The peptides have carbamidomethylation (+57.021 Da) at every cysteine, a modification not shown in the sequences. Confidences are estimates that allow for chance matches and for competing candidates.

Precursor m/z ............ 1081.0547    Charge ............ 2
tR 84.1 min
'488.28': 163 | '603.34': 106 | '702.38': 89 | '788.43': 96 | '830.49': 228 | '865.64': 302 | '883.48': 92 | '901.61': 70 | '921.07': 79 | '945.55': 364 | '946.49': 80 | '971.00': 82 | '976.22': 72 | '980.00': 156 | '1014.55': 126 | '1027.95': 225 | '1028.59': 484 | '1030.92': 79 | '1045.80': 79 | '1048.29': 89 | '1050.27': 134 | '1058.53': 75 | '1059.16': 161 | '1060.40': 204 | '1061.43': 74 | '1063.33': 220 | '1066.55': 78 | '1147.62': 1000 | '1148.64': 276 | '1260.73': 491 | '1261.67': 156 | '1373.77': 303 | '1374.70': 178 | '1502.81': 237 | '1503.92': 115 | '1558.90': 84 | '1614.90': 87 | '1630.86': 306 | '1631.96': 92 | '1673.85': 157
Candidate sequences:
1) TTTQVQELISDDKVDEIAR	0.99
Calculated monoisotopic mass: 2160.0910 Da; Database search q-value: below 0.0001
Identified fragments: 1147.62 (y10), 1260.73 (y11), 945.55 (y8), 1630.86 (y14), 1373.77 (y12), 865.64 (y15++), 1148.64 (y10 iso1), 1502.81 (y13), 830.49 (y7), 1374.70 (y12 iso1), 488.28 (y4), 1673.85 (b15), 1261.67 (y11 iso1), 980.00 (y17++), 1014.55 (b9), 1503.92 (y13 iso1), 603.34 (y5), 788.43 (b7), 883.48 (b8-H2O), 1631.96 (y14 iso1), 702.38 (y6), 1558.90 (b14), 971.00 (y17-H2O++), 946.49 (y8 iso1), 1030.92 (y18++), 901.61 (b8)

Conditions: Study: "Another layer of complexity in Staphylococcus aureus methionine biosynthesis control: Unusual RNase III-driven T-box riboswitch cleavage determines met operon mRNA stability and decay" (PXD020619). The sample derives from Staphylococcus aureus subsp. aureus str. Newman. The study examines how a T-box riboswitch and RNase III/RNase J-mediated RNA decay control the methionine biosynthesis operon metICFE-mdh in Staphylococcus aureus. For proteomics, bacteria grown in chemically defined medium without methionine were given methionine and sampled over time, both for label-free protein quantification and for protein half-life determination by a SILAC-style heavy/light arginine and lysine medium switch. Sample conditions: strain: Newman; material: cells; medium: chemically defined medium without methionine; treatment: methionine addition after methionine deprivation; dose: 10 mM methionine; time: 60 min after methionine addition; method: Orbitrap Elite, label-free. Peptides were produced with trypsin as the protease. The method of fragmentation was CID. The fragment scans are low resolution (about ±0.5 m/z).